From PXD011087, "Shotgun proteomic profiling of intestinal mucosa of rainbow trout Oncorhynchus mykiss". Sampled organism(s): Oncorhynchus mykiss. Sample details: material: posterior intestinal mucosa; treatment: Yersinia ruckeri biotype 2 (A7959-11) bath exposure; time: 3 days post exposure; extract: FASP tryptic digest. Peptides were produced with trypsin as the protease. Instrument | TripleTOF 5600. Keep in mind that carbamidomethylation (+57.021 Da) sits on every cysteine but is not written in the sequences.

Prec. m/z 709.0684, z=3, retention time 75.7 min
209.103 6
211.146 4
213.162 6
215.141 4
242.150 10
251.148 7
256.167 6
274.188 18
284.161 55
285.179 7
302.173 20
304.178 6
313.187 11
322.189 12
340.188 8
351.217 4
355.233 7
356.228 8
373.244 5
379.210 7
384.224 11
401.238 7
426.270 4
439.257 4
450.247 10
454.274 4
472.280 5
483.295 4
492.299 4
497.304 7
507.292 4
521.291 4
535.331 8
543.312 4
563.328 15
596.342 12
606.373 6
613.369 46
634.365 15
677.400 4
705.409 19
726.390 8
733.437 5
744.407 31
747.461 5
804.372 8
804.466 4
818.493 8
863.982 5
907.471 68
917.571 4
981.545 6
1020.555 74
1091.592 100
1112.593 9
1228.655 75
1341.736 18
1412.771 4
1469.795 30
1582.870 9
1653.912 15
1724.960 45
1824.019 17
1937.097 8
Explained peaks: {"y9": 1091.59, "y10": 1228.66, "y8": 1020.56, "y7": 907.47, "b3-H2O": 284.16, "y5": 613.37, "y16": 1724.96, "y6": 744.41, "y13": 1469.80, "b3": 302.17, "y11": 1341.74, "y2": 274.19, "y17": 1824.02, "y15": 1653.91, "y5-NH3": 596.34, "int. ALH": 322.19, "int. AALG": 313.19, "int. VAA": 242.15, "y14": 1582.87, "int. PLE": 340.19, "y18": 1937.10, "y6-H2O": 726.39, "int. LH": 251.15, "int. LVAA": 355.23, "int. GALH": 379.21, "b4": 401.24, "int. HA": 209.10, "int. AAL": 256.17, "a4": 373.24, "b5": 472.28, "b6": 543.31, "int. PLEV": 439.26, "int. PL": 211.15, "y12": 1412.77, "int. TL": 215.14, "b5-H2O": 454.27}
First choice: STLVAALGALHALYMPLEVR
Estimated probability: 99%
Theoretical neutral mass: 2124.1765 Da | Matched intensity: 79% | Cleavages seen: 15 of 19 | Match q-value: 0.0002 | Observed mass: 2124.183 Da